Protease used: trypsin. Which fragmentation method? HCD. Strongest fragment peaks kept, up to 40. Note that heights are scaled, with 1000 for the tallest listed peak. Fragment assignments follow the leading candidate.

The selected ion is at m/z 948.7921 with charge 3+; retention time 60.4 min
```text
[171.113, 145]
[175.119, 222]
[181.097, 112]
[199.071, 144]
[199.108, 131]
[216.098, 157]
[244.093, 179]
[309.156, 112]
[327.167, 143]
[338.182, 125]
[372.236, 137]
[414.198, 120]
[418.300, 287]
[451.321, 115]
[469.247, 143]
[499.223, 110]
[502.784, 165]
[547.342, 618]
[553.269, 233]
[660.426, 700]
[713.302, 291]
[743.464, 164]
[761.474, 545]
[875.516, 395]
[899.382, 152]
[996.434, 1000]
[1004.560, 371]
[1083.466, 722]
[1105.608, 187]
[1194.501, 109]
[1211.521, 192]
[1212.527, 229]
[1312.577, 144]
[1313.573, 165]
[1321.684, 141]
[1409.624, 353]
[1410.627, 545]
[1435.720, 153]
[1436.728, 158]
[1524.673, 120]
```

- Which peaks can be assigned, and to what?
  internal-PT-CO 171.113, y1 175.119, internal-PT-H2O 181.097, internal-PT 199.108, internal-TN 216.098, internal-NE 244.093, internal-PTQ-H2O 309.156, internal-PTQ 327.167, y2 338.182, internal-PTQS 414.198, b1 418.300, b2 547.342, y4 553.269, b3 660.426, y5 713.302, b4-H2O 743.464, b4 761.474, b5 875.516, y6 899.382, y7 996.434, b6 1004.560, y8 1083.466, b7 1105.608, y9-NH3 1194.501, y9 1211.521, y9 isotope 1212.527, y10 1312.577, y10 isotope 1313.573, b9 1321.684, y11 1409.624, y11 isotope 1410.627, b10 1435.720, b10 isotope 1436.728

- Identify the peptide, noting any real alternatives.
  #1 (tmtpro)-LELTNETSENPTQSPWC(cam)SQYR, probability 0.99